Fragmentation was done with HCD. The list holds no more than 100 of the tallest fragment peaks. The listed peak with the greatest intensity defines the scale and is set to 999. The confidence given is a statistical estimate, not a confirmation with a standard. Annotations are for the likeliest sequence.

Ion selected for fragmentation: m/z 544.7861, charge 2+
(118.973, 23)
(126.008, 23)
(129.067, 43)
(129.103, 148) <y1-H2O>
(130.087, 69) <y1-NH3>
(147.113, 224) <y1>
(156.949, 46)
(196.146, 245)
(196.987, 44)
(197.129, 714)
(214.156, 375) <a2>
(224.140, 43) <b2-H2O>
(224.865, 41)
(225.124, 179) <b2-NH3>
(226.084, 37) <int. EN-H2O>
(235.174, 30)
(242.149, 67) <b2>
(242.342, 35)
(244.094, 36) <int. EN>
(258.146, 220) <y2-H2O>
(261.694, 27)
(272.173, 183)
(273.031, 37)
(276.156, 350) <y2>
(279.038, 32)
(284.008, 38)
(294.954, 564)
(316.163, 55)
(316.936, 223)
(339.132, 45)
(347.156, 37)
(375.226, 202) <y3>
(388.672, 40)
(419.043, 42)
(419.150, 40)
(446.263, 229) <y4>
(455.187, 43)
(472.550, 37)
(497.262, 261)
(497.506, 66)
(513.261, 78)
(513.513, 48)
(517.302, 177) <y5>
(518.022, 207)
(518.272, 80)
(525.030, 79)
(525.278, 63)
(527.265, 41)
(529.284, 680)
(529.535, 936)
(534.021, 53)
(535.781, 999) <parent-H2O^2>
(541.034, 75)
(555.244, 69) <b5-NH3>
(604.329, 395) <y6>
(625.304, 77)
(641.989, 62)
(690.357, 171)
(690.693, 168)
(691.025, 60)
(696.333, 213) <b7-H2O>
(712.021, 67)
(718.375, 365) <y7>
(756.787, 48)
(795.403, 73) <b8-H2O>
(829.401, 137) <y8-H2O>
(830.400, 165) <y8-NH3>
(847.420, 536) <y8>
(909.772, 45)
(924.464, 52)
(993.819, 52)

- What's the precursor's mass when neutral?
  The m/z less the proton mass (1.00728), all multiplied by 2, is 1087.558 Da.

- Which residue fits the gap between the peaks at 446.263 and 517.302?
  Spacing 71.039 -> alanine (A), residue mass 71.037.

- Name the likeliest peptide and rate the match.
  QIENSAAVQ[Deamidated]K
Certainty: 99%

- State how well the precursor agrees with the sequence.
  The error is +6.1 ppm relative to the theoretical m/z of 544.7828.